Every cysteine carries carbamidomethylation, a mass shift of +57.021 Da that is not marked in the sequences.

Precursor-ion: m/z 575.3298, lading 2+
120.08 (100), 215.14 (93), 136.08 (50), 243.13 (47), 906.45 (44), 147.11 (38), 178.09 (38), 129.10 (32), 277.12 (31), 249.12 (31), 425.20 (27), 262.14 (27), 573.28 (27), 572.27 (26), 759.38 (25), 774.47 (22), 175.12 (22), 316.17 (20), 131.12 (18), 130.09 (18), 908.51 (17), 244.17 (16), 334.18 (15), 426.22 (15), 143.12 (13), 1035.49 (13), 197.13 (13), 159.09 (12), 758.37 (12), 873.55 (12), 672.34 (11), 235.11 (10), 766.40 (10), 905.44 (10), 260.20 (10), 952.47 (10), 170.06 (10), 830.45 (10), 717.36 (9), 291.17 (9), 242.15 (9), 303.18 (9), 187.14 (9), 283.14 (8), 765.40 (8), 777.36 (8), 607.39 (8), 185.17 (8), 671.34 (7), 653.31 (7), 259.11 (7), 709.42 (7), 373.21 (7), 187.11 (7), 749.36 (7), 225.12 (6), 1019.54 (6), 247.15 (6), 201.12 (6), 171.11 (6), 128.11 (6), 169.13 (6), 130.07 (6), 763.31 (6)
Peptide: LQDSVFSIIK
Certainty: 90%
Modifications: none
Precursor error: +0.8 ppm
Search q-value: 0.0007
What each peak is:
120.08 (100) "imm. F", 215.14 (93) "unassigned", 136.08 (50) "unassigned", 243.13 (47) "unassigned", 906.45 (44) "unassigned", 147.11 (38) "y1", 178.09 (38) "unassigned", 129.10 (32) "y1-H2O", 277.12 (31) "unassigned", 249.12 (31) "unassigned", 425.20 (27) "unassigned", 262.14 (27) "unassigned", 573.28 (27) "unassigned", 572.27 (26) "unassigned", 759.38 (25) "unassigned", 774.47 (22) "unassigned", 175.12 (22) "unassigned", 316.17 (20) "internal SVF-H2O", 131.12 (18) "unassigned", 130.09 (18) "y1-NH3", 908.51 (17) "y8", 244.17 (16) "unassigned", 334.18 (15) "internal SVF", 426.22 (15) "unassigned", 143.12 (13) "unassigned", 1035.49 (13) "unassigned", 197.13 (13) "unassigned", 159.09 (12) "unassigned", 758.37 (12) "unassigned", 873.55 (12) "unassigned", 672.34 (11) "unassigned", 235.11 (10) "unassigned", 766.40 (10) "unassigned", 905.44 (10) "unassigned", 260.20 (10) "y2", 952.47 (10) "unassigned", 170.06 (10) "unassigned", 830.45 (10) "unassigned", 717.36 (9) "unassigned", 291.17 (9) "unassigned", 242.15 (9) "b2", 303.18 (9) "unassigned", 187.14 (9) "unassigned", 283.14 (8) "unassigned", 765.40 (8) "unassigned", 777.36 (8) "unassigned", 607.39 (8) "y5", 185.17 (8) "unassigned", 671.34 (7) "unassigned", 653.31 (7) "unassigned", 259.11 (7) "unassigned", 709.42 (7) "unassigned", 373.21 (7) "unassigned", 187.11 (7) "unassigned", 749.36 (7) "unassigned", 225.12 (6) "b2-NH3", 1019.54 (6) "y9-NH3", 247.15 (6) "unassigned", 201.12 (6) "unassigned", 171.11 (6) "unassigned", 128.11 (6) "unassigned", 169.13 (6) "unassigned", 130.07 (6) "unassigned", 763.31 (6) "unassigned"

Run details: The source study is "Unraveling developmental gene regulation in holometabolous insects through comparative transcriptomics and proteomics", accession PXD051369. Sampled organism(s): Bombyx mori. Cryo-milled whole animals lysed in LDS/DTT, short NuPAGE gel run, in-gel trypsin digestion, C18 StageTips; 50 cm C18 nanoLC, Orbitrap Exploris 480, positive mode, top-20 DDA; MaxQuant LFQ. Recorded for this sample: material: whole animal; time: pupa, day 3 post-pupation; stage: pupa. Digestion enzyme: trypsin. Precursors were fragmented using HCD; instrument: Orbitrap Exploris 480.